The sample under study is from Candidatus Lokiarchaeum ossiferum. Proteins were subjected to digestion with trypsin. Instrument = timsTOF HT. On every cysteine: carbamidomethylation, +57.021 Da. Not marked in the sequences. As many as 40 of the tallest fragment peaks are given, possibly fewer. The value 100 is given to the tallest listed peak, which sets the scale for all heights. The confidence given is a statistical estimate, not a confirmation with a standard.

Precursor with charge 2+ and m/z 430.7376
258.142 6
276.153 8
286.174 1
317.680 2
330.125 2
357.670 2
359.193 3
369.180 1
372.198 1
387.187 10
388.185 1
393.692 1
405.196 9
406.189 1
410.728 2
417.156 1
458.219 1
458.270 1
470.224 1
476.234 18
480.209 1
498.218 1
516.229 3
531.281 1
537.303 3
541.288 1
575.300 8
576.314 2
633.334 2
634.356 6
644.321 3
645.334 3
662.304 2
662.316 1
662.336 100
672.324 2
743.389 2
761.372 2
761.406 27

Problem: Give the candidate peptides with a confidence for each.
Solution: VVSVAEEK [secure]

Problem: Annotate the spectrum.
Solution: 276.153 y2 | 405.196 y3 | 476.234 y4 | 575.300 y5 | 662.336 y6 | 761.406 y7 | 286.174 b3 | 258.142 y2-H2O | 387.187 y3-H2O | 458.219 y4-H2O | 644.321 y6-H2O | 743.389 y7-H2O | 372.198 y7-H2O²⁺

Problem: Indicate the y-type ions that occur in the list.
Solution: y2, y3, y4, y5, y6 and y7.

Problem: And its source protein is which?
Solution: DRTGG domain-containing protein (NEF87_001704, A0ABY6HSH7), residues 298 to 305.

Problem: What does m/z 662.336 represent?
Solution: The peak at m/z 662.336 is the ion y6, which here means the last 6 residues (SVAEEK), charge 1+.

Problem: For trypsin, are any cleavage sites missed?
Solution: No, none.